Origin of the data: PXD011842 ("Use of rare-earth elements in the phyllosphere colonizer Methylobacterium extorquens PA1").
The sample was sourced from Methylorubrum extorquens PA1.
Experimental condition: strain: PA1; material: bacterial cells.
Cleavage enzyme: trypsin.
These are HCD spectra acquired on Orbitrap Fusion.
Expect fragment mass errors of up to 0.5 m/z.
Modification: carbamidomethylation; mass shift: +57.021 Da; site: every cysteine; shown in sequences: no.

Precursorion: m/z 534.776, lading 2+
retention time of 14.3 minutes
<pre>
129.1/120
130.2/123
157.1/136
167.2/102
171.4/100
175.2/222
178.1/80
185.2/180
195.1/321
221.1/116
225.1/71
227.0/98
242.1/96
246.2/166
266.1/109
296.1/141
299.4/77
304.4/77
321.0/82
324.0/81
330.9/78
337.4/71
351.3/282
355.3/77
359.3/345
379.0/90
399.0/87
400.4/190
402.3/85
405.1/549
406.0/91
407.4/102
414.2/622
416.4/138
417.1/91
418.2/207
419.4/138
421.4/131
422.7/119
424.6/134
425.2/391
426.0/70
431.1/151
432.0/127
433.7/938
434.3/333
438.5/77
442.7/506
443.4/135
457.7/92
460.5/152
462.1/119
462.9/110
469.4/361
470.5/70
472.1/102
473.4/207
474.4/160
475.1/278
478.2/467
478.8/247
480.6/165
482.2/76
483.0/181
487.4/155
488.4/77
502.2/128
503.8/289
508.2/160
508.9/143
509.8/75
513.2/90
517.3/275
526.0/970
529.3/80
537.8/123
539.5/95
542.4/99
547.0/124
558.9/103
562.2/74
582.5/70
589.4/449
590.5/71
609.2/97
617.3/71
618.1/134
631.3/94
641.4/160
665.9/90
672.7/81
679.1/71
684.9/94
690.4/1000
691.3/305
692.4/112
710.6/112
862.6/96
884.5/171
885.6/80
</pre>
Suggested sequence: LAGHTDDLAR, very strong
Modifications: none
Molecular formula: C44H73N15O16
Explained intensity: 34%
Backbone bonds with an ion: 9 of 9
From protein: Hsp70 family protein (KEC54_01130, A0AAX3WI03)
Residues: 336-345
Neutral mass: 1067.537 Da
Ions assigned: b2-18 167.2 | y1 175.2 | b2 185.2 | b3 242.1 | y2 246.2 | a4 351.3 | y3 359.3 | y7^2+ 414.2 | y8^2+ 442.7 | y4 474.4 | y9^2+ 478.2 | p-18^2+ 526.0 | y5 589.4 | y5 isotope 590.5 | y6 690.4 | y6 isotope 691.3 | y8 884.5 | y8 isotope 885.6